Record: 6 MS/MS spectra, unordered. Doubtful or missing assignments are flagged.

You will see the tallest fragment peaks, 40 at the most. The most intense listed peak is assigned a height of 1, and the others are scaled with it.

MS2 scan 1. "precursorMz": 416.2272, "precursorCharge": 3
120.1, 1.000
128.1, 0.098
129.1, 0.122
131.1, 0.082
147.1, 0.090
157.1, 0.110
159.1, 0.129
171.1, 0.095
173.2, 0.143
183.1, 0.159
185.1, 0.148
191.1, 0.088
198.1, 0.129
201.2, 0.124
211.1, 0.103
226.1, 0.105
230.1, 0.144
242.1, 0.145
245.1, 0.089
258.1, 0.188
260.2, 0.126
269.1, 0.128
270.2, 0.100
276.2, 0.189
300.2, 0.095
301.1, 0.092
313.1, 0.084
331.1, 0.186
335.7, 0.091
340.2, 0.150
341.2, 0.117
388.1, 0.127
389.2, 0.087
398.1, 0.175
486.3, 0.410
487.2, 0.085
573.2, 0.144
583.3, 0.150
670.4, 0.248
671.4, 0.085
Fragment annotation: 120.1: immonium F | 129.1: y1-H2O | 147.1: y1 | 173.2: a2 | 201.2: b2 | 258.1: y2-H2O | 260.2: a3 | 276.2: y2 | 331.1: a4 | 335.7: y6++ | 486.3: y4 | 487.2: y4 isotope | 573.2: y5 | 670.4: y6 | 671.4: y6 isotope
Candidate peptides:
1) VTSAAFPSPIEK (99%)
Bond coverage: 6 of 11

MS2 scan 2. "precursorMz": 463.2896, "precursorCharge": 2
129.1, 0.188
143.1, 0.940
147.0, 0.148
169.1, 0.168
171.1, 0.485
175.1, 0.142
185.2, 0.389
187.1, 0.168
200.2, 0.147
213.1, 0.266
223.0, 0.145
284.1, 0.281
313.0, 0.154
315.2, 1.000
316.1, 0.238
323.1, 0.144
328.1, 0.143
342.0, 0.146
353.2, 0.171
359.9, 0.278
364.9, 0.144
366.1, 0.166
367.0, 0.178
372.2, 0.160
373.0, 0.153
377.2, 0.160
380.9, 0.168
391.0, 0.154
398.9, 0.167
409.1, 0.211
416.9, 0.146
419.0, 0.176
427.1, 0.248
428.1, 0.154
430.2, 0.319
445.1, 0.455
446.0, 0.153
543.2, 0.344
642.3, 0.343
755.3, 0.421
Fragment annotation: 129.1: y1-H2O | 143.1: a2 | 147.0: y1 | 171.1: b2 | 200.2: y2-H2O | 284.1: b3 | 315.2: y3 | 430.2: y4 | 543.2: y5 | 642.3: y6 | 755.3: y7
Candidate peptides:
1) AVLVIDPAK (99%)
Bond coverage: 6 of 8

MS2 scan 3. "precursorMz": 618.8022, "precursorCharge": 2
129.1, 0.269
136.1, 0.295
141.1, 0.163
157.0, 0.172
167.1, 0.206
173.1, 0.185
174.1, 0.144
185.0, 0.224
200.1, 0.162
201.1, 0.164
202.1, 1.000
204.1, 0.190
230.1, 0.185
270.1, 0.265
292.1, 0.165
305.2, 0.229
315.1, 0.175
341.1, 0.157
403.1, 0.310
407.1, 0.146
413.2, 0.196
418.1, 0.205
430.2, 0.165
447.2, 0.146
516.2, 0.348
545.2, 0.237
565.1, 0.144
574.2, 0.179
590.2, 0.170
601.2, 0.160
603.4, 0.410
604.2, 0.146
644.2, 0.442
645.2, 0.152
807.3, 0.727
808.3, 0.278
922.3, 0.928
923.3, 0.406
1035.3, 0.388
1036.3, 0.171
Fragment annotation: 157.0: y1-H2O | 185.0: b2-NH3 | 202.1: b2 | 315.1: b3 | 403.1: y3 | 413.2: b4-NH3 | 430.2: b4 | 516.2: y4 | 644.2: y5 | 645.2: y5 isotope | 807.3: y6 | 808.3: y6 isotope | 922.3: y7 | 923.3: y7 isotope | 1035.3: y8 | 1036.3: y8 isotope
Candidate peptides:
1) SNIDYQINNR (99%)
Bond coverage: 6 of 9

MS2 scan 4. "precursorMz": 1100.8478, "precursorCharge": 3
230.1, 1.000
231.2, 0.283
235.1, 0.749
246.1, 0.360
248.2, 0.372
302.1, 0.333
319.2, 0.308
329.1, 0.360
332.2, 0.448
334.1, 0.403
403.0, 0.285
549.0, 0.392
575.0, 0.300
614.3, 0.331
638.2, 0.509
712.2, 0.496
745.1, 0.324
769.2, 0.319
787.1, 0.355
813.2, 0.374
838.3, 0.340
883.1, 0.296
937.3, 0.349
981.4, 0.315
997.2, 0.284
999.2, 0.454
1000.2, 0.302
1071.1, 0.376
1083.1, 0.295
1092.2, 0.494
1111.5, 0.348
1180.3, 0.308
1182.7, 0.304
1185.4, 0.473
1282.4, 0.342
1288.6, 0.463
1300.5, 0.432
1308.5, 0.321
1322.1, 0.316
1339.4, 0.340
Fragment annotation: 230.1: b2 | 246.1: y2 | 329.1: b3 | 638.2: y5 | 838.3: y7 | 937.3: y8 | 997.2: b17++ | 1071.1: y18++ | 1182.7: b20++ | 1308.5: y11
Candidate peptides:
1) TQVPHVYTM[Oxidation]SPTKEEM[Oxidation]TQNEVSITC[Carbamidomethyl]MVK (85%)
2) anything else (15%)
Bond coverage: 8 of 27

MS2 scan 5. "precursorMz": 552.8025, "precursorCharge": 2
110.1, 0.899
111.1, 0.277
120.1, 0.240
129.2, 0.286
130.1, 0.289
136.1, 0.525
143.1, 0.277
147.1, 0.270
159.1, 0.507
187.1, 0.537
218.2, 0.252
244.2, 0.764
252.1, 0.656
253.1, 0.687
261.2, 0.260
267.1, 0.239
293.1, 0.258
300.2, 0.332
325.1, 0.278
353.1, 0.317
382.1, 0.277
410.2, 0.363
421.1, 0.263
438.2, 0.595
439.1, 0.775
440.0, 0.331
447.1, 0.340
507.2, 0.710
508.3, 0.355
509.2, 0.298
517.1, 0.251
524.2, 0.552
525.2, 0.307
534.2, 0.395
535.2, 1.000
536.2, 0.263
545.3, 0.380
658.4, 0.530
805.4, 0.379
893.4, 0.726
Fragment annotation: 130.1: y1-NH3 | 147.1: y1 | 159.1: a2 | 187.1: b2 | 244.2: y2 | 300.2: b3 | 447.1: b4 | 545.3: y5 | 658.4: y6 | 805.4: y7
Candidate peptides:
1) DALM[Oxidation]ISLTPK (95%)
Bond coverage: 6 of 9

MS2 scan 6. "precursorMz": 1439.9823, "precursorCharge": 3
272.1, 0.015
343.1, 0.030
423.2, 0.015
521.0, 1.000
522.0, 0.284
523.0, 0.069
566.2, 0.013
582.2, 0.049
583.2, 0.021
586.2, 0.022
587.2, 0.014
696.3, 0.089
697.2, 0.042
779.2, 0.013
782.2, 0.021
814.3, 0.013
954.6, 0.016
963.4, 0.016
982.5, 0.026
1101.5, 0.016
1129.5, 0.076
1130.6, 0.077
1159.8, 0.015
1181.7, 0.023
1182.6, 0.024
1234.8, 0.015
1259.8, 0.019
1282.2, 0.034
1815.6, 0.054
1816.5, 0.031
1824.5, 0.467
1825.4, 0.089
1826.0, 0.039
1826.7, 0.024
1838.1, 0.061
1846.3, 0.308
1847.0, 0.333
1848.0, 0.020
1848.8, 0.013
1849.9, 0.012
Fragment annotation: -
Candidate peptides: unknown

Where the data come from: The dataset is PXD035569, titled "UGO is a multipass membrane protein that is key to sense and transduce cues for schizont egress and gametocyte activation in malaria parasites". Sample from Plasmodium berghei ANKA. Co-immunoprecipitation from purified gametocytes, on-bead trypsin digestion; nanoLC (Easy nLC1200) ESI-MS/MS on Orbitrap Fusion Lumos, data-dependent acquisition, MS1 at 120000 resolution, 3 s cycle. The sample was digested using trypsin. Measured on Orbitrap Fusion Lumos. MS2 resolution: low (0.5 m/z tolerance).